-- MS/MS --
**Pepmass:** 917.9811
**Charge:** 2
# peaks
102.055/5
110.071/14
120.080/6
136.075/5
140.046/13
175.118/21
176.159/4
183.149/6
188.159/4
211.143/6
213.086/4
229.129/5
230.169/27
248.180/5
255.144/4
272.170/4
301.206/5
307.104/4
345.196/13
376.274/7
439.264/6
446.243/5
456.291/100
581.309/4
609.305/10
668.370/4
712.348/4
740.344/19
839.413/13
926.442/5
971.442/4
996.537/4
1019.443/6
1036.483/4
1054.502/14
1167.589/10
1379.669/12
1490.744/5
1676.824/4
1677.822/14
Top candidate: (tmt)-DTYMVSQLPDPLAR
P(correct): 99%
PTMs: a TMT 6/10/11-plex tag on the N-terminus
Intensity explained: 74%
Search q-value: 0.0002
Protein match: JmjC domain-containing protein (NEMVEDRAFT_v1g244906, A7SFI3)
Organism: Nematostella vectensis
Neutral mass: 1833.948 Da
Annotated peaks: y1 (175.12), y4 (456.29), y6 (668.37), y9 (996.54), b1 (345.20), b2 (446.24), b3 (609.31), b4 (740.34), b5 (839.41), b6 (926.44), b7 (1054.50), b8 (1167.59), b10 (1379.67), y2-NH3 (229.13), y4-NH3 (439.26), b7-H2O (1036.48), a3 (581.31), a4 (712.35), int(LP-CO) (183.15), int(LP) (211.14), int(PD) (213.09), Imm-Y (136.08), tag ion (230.17)

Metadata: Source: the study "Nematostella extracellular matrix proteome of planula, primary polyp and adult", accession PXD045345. The sample under study is from Nematostella vectensis. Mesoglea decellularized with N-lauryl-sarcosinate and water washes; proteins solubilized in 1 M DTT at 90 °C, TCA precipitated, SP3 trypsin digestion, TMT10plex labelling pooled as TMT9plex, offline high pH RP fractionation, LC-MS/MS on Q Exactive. Recorded for this sample: material: decellularized mesoglea (extracellular matrix). Protease for the digest: trypsin. Instrument for these spectra: Q Exactive.